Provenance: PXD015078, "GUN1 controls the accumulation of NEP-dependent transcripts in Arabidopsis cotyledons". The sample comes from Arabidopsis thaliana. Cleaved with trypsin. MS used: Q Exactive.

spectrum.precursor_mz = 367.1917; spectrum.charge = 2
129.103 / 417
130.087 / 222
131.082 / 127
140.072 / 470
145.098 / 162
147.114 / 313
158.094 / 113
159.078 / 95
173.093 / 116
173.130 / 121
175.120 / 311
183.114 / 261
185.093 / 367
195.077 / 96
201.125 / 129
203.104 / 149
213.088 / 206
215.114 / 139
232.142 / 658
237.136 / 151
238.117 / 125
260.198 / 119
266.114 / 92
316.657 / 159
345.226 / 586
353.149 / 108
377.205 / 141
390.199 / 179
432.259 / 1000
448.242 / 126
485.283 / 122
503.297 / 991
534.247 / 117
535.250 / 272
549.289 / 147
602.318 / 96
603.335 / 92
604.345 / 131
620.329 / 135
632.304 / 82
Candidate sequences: {"[Acetyl]-AATATEK": "99%"}
Calculated monoisotopic mass: 732.3654 Da; Precursor mass error: +4.7 ppm; Intensity explained: 21%; Backbone bonds with an ion: 5 of 6
Assignments: 129.103 y1-H2O; 185.093 b2; 147.114 y1; 130.087 y1-NH3; 549.289 y5; 377.205 y3; 620.329 y6; 448.242 y4; 602.318 y6-H2O